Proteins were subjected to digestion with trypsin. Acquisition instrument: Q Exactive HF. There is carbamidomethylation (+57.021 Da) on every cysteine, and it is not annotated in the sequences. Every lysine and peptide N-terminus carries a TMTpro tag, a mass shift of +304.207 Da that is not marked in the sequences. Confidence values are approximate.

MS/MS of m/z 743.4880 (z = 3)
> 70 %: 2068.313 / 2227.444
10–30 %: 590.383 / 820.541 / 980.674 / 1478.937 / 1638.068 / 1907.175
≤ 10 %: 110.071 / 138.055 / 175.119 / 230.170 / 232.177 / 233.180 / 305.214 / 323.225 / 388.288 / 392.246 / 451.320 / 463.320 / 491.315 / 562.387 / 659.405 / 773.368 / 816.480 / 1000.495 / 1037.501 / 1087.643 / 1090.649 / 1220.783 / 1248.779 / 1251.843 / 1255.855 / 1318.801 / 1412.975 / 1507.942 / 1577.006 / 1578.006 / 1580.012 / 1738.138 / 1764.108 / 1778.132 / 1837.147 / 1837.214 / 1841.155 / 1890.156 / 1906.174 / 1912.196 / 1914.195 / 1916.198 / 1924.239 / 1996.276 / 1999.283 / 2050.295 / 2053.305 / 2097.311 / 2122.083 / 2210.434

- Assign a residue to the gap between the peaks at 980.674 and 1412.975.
  The step is 432.301; lysine (K) with a TMTpro tag has residue mass 432.302 and matches it.

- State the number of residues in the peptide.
  It contains 9 residues.

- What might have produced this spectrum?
  1. SVVPEKPKK | secure

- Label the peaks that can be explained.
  {"b3": 590.383, "y3": 980.674, "b2": 491.315, "b6": 1248.779, "y7": 1738.138, "tag ion": 305.214, "y4": 1412.975, "b1": 392.246, "y1": 451.320, "b5": 816.480, "a3": 562.387, "y8": 1837.214, "b8": 1778.132, "a2": 463.320, "a6": 1220.783}

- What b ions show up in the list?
  b1, b2, b3, b5, b6 and b8.

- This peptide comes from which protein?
  Gamma-aminobutyric acid receptor subunit alpha-1 (Gabra1, P62813), residues 347 to 355.

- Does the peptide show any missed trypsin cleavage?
  The peptide has 1, after K8.

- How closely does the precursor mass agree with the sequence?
  With a calculated m/z of 743.4876, the error comes to +0.5 ppm.